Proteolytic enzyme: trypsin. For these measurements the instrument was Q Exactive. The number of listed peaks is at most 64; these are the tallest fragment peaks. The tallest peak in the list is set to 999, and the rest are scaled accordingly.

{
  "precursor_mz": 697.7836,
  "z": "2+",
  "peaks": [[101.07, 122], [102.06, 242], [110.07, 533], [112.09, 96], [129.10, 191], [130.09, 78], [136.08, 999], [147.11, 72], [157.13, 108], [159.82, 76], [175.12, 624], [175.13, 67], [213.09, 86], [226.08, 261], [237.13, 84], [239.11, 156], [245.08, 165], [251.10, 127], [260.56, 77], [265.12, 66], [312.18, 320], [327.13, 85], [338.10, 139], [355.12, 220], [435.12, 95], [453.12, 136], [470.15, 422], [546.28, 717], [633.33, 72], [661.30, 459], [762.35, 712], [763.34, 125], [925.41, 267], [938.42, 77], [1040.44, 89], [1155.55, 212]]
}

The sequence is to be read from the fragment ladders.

The precursor is at m/z 697.7836, its charge is 2+, and its neutral mass is 1393.553 Da.

We read the y series from the C-terminus, starting from water plus a proton (19.018):
y1 175.12: +156.10 = R
y2 312.18: +137.06 = H
y4 546.28: +234.10 = a gap (could be A + Y, or F + S, or H + P, in either order)
y5 661.30: +115.02 = D
y6 762.35: +101.05 = T
y7 925.41: +163.06 = Y
y8 1040.44: +115.03 = D
Intact peptide (MH+) less the final y ion: 354.12 = a gap, left open

b ions in order from the N-terminus, measured from a proton (1.007):
b? 226.08: +225.07 = a gap, left open
b? 355.12: +129.04 = E
b? 470.15: +115.03 = D

Result: [225.07 Da]EDYTD[234.10 Da]HR, incomplete where a mass is shown.

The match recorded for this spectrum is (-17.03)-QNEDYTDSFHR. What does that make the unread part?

Gap 225.07 -> (-17.03)-QN (225.075)
Gap 234.10 -> SF (234.100)
The whole peptide comes to 1393.553 Da, against 1393.553 measured.

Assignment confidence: secure, 99%
Peak identities: y1 (175.12); y2 (312.18); y4 (546.28); y5 (661.30); y6 (762.35); y7 (925.41); y8 (1040.44); b2 (226.08); b3 (355.12); b4 (470.15); b3-NH3 (338.10); b4-NH3 (453.12); a3 (327.13); ED internal (245.08); YT internal (265.12); imm Q (101.07); imm E (102.06); imm H (110.07); imm R-NH3 (112.09); imm Y (136.08)